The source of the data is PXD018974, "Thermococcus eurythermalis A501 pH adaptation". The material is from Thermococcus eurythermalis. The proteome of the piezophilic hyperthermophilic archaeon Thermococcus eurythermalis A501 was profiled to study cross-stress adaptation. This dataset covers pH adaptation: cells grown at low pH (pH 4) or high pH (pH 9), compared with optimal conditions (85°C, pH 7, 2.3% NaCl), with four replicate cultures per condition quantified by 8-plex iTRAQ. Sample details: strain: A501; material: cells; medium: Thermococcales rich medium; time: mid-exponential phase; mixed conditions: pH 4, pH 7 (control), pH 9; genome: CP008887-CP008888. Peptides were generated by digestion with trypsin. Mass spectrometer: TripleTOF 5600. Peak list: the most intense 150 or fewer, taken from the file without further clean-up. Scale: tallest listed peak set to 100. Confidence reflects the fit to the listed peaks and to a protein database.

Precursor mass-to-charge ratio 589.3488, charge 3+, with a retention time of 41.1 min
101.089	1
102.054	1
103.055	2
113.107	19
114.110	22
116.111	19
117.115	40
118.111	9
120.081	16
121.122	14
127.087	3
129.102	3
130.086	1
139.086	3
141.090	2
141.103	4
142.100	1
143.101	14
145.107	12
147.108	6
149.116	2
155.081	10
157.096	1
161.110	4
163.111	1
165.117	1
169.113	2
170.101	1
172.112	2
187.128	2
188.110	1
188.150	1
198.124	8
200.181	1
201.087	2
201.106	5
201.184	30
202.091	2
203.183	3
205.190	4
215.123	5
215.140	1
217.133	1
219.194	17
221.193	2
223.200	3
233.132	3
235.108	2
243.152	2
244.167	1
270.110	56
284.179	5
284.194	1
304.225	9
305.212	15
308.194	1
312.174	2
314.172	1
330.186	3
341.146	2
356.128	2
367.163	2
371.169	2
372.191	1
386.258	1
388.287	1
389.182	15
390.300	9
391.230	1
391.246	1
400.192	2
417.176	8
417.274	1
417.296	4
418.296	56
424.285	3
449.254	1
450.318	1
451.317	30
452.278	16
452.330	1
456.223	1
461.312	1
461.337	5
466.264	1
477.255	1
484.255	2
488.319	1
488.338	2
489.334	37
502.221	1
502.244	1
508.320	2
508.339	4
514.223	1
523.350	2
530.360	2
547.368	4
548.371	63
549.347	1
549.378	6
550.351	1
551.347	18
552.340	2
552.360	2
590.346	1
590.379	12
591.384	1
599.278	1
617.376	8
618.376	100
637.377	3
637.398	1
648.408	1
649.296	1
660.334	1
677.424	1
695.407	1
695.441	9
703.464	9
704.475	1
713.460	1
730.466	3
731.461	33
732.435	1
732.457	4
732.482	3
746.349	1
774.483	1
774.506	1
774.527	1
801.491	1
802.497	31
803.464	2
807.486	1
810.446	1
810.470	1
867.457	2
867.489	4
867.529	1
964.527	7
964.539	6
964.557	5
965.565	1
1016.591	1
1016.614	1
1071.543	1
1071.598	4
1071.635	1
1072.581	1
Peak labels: 102.054 E immonium, 113.107 reporter, 114.110 reporter, 116.111 reporter, 117.115 reporter, 118.111 reporter, 121.122 reporter, 127.087 internal-PG-28, 155.081 internal-PG, 201.087 internal-AE, 270.110 internal-PGD, 305.212 tag ion, 314.172 internal-AEL, 341.146 internal-APGD, 390.300 a_1, 417.176 internal-PGDF, 418.296 b_1, 451.317 y_1, 461.337 a_2, 489.334 b_2, 514.223 internal-PGDFP, 530.360 y_2-18, 548.371 y_2, 549.378 y_2 13C, 618.376 b_3, 677.424 y_3-18, 695.441 y_3, 703.464 a_4, 704.475 a_4 13C, 731.461 b_4, 732.457 b_4 13C, 774.506 a_5, 802.497 b_5, 810.470 y_4, 867.489 y_5, 964.539 y_6, 1071.598 b_8
Assignment: [iTRAQ8plex]-LAELAPGDFPK[iTRAQ8plex], 99%
Modifications: an iTRAQ 8-plex tag on the N-terminus and an iTRAQ 8-plex tag on K11
Precursor error: +0.6 ppm
Cleavages seen: 10 of 10
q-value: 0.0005
Protein's organism: Thermococcus eurythermalis
Observed mass: 1765.025 Da
Order not shown by the fragments: none